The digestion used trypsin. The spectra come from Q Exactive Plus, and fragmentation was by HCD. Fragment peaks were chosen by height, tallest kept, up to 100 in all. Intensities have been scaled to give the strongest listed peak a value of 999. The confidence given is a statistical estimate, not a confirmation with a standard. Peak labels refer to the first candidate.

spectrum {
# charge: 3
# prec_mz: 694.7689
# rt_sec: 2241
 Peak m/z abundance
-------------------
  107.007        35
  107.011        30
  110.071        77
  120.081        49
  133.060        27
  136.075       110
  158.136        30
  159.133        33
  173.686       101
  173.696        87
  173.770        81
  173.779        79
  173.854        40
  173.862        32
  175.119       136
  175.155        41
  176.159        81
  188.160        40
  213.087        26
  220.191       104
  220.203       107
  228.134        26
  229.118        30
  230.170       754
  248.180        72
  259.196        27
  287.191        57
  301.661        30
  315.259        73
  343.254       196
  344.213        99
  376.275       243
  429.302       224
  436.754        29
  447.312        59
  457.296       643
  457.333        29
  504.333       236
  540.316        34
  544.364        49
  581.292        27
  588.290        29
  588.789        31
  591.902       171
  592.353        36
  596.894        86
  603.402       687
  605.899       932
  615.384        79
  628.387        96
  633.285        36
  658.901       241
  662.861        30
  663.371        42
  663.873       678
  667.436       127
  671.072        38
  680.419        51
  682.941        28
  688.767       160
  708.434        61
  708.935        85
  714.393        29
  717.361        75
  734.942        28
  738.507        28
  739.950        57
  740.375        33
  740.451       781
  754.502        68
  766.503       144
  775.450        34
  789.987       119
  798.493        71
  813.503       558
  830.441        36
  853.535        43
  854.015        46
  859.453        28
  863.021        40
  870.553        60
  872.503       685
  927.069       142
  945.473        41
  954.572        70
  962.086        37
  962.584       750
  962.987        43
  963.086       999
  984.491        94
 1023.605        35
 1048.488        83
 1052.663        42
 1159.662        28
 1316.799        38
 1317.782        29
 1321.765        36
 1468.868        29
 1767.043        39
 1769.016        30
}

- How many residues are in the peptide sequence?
  15 residues in total.

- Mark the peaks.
  376.275	y1 +K[TMT6plex]
447.312	y2 +A
504.333	y3 +G
603.402	y4 +V
775.450	y6 +GD
872.503	y7 +P
436.754	y7^2+
615.384	y8^2+ +K[TMT6plex]
1316.799	y9 +S
658.901	y9^2+
708.434	y10^2+ +V
813.503	y12^2+ +PL
287.191	b1 +[TMT6plex]-G
344.213	b2 +G
457.296	b3 +L
667.436	b5 +PL
766.503	b6 +V
853.535	b7 +S
605.899	b8^2+ +K[TMT6plex]
682.941	b10^2+ +PG
740.451	b11^2+ +D
789.987	b12^2+ +V
854.015	b14^2+ +GA
596.894	b8-H2O^2+
259.196	a1
429.302	a3
738.507	a6
688.767	p-H2O^3+
228.134	VGA internal
544.364	VSK[TMT6plex] internal
754.502	PLVSK[TMT6plex] internal
230.170	cleaved tag
708.935	y10^2+ 13C

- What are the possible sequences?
  [TMT6plex]-GGLPLVSK[TMT6plex]PGDVGAK[TMT6plex] [0.99]

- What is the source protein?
  Thiosulfate reductase (E8L03_06385, A0ABX6NEI8), residues 324 to 338 (other genes whose proteins hold it: 1).

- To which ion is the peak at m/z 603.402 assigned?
  Peak at m/z 603.402, assigned y4: the last 4 residues (VGAK), charge 1+.

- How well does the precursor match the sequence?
  Theory gives m/z 694.7678; the error is then +1.5 ppm.

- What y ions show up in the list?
  y1, y2, y3, y4, y6, y7, y8, y9, y10 and y12.